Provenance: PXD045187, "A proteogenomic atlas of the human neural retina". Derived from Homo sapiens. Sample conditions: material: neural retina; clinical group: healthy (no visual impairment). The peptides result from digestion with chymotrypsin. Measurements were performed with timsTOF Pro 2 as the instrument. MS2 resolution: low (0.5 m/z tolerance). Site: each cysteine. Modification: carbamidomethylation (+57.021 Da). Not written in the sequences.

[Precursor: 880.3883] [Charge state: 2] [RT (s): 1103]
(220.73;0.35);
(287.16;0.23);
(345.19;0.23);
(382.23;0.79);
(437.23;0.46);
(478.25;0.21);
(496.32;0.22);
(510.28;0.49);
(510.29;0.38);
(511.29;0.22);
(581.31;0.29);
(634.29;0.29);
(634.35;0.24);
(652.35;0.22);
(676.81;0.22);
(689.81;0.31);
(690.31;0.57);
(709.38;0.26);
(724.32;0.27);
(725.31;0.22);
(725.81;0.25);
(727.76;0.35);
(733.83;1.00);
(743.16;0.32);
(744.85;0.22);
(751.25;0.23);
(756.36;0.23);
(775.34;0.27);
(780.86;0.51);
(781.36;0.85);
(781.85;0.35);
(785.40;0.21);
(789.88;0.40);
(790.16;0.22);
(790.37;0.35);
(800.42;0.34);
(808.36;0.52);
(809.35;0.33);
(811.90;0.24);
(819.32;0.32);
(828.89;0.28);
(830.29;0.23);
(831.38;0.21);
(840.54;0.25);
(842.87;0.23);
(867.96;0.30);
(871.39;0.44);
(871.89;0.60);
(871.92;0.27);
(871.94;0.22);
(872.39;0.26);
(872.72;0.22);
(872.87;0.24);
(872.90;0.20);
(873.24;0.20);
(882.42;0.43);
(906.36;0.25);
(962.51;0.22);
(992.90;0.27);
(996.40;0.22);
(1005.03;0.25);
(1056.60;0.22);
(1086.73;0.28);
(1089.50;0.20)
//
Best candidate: GKYEGSGEDGGAAAQSLY [very likely, 90%]
Elemental formula: C74H110N20O30
Calculated monoisotopic mass: 1758.7697 Da
Intensity explained: 24%
Backbone bonds with an ion: 7 of 17
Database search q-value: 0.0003
Protein: Fructose-bisphosphate aldolase C (ALDOC, P09972)
Residues: 341-358
Species: Homo sapiens
Measured neutral mass: 1758.762 Da
Order taken from the database: G1-E4, G5-E8, D9-A12, S16-L17
Ions assigned:
382.23,y3
478.25,b4
510.28,y4
581.31,y5
634.35,y6-H2O
652.35,y6
689.81,b15 2+
789.88,b17 2+
790.37,b8-H2O
808.36,b8
809.35,b8 M+1
871.39,parent-H2O 2+
906.36,b9-NH3